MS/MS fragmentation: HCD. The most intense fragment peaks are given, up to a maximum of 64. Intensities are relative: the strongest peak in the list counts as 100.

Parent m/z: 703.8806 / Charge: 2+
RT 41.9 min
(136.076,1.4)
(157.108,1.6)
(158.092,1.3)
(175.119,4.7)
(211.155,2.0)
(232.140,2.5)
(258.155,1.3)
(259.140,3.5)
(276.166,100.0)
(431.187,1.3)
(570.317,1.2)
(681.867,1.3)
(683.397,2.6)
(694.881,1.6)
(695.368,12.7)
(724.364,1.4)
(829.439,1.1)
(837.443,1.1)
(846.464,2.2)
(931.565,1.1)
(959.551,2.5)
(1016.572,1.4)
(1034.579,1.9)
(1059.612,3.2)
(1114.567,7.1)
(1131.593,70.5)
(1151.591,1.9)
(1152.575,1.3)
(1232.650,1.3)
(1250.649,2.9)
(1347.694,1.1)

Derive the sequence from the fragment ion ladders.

The precursor m/z of 703.8806 at charge 2+ translates to a neutral mass of 1405.747 Da.

y series, read from the C-terminus, beginning at water plus a proton (19.018):
y1 175.119: +156.101 = R
y2 276.166: +101.047 = T
y? 724.364: +448.198 = a gap of unknown composition
y? 837.443: +113.079 = L/I
y? 1151.591: +314.148 = a gap, perhaps Q + W
y? 1250.649: +99.058 = V
From the final y ion to the full peptide (MH+): 156.10 = R

b ions, from the N-terminus, starting at a proton (1.007):
b? 570.317: +569.310 = a gap of unknown composition
b? 683.397: +113.080 = L/I
b? 846.464: +163.067 = Y
b? 959.551: +113.087 = L/I
b? 1016.572: +57.021 = G
b? 1131.593: +115.021 = D
b? 1232.650: +101.057 = T
Last b ion to whole peptide (MH+, less water): 156.09 = R

These steps get as far as RV[314.148 Da]LYLGDTR, leaving the gaps open. Read L as L or I.

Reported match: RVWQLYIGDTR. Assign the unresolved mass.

Gap 314.148 -> WQ (314.138)
Calculated mass 1405.747 Da; observed 1405.747 Da.

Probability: 99%
Interpreted peaks:
- 136.08: imm Y
- 157.11: y(1)-H2O
- 158.09: y(1)-NH3
- 175.12: y(1)
- 258.16: y(2)-H2O
- 259.14: y(2)-NH3
- 276.17: y(2)
- 431.19: y(4)-NH3
- 570.32: b(4)
- 683.40: b(5)
- 694.88: precursor-H2O 2+
- 695.37: precursor-NH3 2+
- 724.36: y(6)
- 829.44: b(6)-NH3
- 837.44: y(7)
- 846.46: b(6)
- 959.55: b(7)
- 1016.57: b(8)
- 1114.57: b(9)-NH3
- 1131.59: b(9)
- 1151.59: y(9)
- 1232.65: b(10)
- 1250.65: y(10)